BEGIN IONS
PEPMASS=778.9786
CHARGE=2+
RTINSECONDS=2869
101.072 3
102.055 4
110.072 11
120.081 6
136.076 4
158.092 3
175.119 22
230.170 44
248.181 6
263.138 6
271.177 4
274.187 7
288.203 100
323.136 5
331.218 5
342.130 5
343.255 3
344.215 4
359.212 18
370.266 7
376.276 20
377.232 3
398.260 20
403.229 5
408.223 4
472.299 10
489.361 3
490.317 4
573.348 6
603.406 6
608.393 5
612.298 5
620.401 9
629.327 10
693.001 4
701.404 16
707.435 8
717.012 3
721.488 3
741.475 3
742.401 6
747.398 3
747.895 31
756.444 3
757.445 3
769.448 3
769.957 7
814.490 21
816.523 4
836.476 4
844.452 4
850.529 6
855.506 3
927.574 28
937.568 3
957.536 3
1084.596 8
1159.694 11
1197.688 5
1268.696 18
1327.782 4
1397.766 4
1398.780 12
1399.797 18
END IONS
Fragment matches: {"102.055": "immonium E", "120.081": "immonium F", "230.170": "cleaved tag", "370.266": "a2", "376.276": "y1", "398.260": "b2", "608.393": "b4", "620.401": "y3", "707.435": "y4", "721.488": "b5", "769.957": "p-H2O²⁺", "836.476": "y5", "850.529": "b6", "937.568": "b7", "1159.694": "y8"}
Top candidate: [TMT6plex]-PAPLLESPFK[TMT6plex]
Chance of being right: 99%
Modifications: a TMT 6/10/11-plex tag on the N-terminus and a TMT 6/10/11-plex tag on K10
Molecular formula: C69[13C]8H123N13[15N]2O18
Monoisotopic mass: 1555.9380 Da
Error: +3.0 ppm
Share of listed intensity explained: 25%
Cleavages seen: 6 of 9
Protein: AP-3 complex subunit beta (Ap3b1, A0ABK0LIE5)
Protein's organism: Rattus norvegicus

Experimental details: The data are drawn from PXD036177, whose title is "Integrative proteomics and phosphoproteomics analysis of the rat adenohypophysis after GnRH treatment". Species of origin: Rattus norvegicus. Sample conditions: material: adenohypophysis; multiplexed conditions: negative control and GnRH (gonadorelin) treated. Digest: trypsin. For these measurements the instrument was Q Exactive HF and fragmentation was done by HCD.